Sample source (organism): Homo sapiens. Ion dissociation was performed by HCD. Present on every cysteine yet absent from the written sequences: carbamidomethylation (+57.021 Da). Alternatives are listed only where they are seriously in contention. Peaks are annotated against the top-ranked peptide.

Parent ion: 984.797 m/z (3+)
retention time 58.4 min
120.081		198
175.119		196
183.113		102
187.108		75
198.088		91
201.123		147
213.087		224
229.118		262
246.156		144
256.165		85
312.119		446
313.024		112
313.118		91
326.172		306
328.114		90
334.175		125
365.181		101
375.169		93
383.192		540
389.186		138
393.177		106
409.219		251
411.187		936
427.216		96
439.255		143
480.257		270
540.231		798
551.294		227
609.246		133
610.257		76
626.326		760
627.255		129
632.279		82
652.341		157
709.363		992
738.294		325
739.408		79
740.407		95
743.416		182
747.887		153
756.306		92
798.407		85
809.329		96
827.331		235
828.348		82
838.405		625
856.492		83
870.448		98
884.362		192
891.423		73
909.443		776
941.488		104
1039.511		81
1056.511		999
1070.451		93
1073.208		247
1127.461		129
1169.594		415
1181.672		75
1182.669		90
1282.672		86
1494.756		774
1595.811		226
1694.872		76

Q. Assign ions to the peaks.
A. {"175.119": "y1 +R", "246.156": "y2 +A", "409.219": "y3 +Y", "480.257": "y4 +A", "551.294": "y5 +A", "652.341": "y6 +T", "709.363": "y7 +G", "838.405": "y8 +E", "909.443": "y9 +A", "1056.511": "y10 +F", "1169.594": "y11 +L", "1282.672": "y12 +L", "1494.756": "y14 +PD", "747.887": "y14^2+", "1595.811": "y15 +T", "798.407": "y15^2+", "1694.872": "y16 +V", "312.119": "b3 +[-17.0265]-QAE", "411.187": "b4 +V", "540.231": "b5 +E", "756.306": "b7 +SE", "884.362": "b9 +AG", "1070.451": "b10 +W", "1127.461": "b11 +G", "891.423": "y9-H2O", "393.177": "b4-H2O", "609.246": "b6-H2O", "738.294": "b7-H2O", "809.329": "b8-H2O", "383.192": "a4", "183.113": "VT-H2O internal", "201.123": "VT internal", "213.087": "PD internal", "229.118": "EV internal", "326.172": "PDL internal", "389.186": "GMVT internal", "427.216": "TPDL internal", "439.255": "PDLL internal", "120.081": "Imm-F"}

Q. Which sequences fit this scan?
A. [-17.0265]-QAEVESEAGWGMVTPDLLFAEGTAAYAR
Probability: 0.99

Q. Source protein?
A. Prolyl 3-hydroxylase 1 (P3H1, Q32P28), residues 21 to 48.

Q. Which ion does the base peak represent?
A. The peak at m/z 1056.511 is y10: the last 10 residues (FAEGTAAYAR), charge 1+.